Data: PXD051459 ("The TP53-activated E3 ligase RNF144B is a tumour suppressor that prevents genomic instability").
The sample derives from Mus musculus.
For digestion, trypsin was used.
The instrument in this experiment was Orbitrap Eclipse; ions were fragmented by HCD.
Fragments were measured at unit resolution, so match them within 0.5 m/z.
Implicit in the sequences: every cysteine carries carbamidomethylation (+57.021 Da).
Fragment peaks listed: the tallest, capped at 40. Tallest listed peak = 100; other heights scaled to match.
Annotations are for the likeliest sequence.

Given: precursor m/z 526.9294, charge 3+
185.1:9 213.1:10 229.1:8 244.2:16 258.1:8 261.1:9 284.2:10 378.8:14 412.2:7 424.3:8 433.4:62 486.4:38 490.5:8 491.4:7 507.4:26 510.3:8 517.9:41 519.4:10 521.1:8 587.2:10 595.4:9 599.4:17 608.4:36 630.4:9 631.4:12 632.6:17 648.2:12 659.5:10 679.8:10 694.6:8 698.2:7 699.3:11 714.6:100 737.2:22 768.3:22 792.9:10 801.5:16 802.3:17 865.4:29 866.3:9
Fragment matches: 244.2 b2+; 433.4 y7++; 486.4 b4+ or b8++; 507.4 y4+; 521.1 precursor-H2O+++; 599.4 b5+; 608.4 y5+; 659.5 y11-H2O++; 714.6 b6+; 768.3 y6+; 865.4 y7+; 866.3 y7+ isotope
Candidate: RSLELDPCTGFQR - 99%
Elemental formula: C66H107N21O22S | Share of listed intensity explained: 53% | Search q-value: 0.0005 | Protein match: Poly(A)-specific ribonuclease PARN (Parn, Q8VDG3) | Protein positions: 191-203 | Protein's organism: Mus musculus | Observed mass: 1577.766 Da | Residues the ladder does not order: R1-S2, L3-L5, G10-R13